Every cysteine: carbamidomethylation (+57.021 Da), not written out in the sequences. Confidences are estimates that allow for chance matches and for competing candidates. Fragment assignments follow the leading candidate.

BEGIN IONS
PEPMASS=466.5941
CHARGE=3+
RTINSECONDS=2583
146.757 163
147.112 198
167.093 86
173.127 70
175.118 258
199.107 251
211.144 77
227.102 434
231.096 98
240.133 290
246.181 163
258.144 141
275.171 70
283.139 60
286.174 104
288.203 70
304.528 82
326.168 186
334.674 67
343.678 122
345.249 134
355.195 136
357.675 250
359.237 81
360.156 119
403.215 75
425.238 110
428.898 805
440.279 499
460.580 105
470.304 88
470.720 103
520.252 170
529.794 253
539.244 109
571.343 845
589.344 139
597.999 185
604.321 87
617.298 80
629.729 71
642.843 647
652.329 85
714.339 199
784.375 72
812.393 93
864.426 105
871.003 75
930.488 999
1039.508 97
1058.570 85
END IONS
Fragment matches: 147.11 (y1 +K) | 246.18 (y2 +V) | 345.25 (y3 +V) | 173.13 (y3(2+)) | 571.34 (y5 +PE) | 286.17 (y5(2+)) | 930.49 (y8 +PFD) | 1058.57 (y9 +K) | 529.79 (y9(2+)) | 642.84 (y11(2+) +PE) | 428.90 (y11(3+)) | 211.14 (b2 +LP) | 326.17 (internal PEV) | 355.20 (internal PEK) | 360.16 (internal PFD) | 425.24 (internal PEVV) | 714.34 (internal PEKPFD)
Hits:
* LPEKPFDPEVVK 0.99
Chemical formula: C66H104N14O19
Theoretical neutral mass: 1396.7602 Da
Bonds covered: 8 of 11
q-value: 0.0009
Observed mass: 1396.760 Da

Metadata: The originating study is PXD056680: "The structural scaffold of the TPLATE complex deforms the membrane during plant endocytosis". The biological material was derived from Arabidopsis thaliana. Protease: trypsin.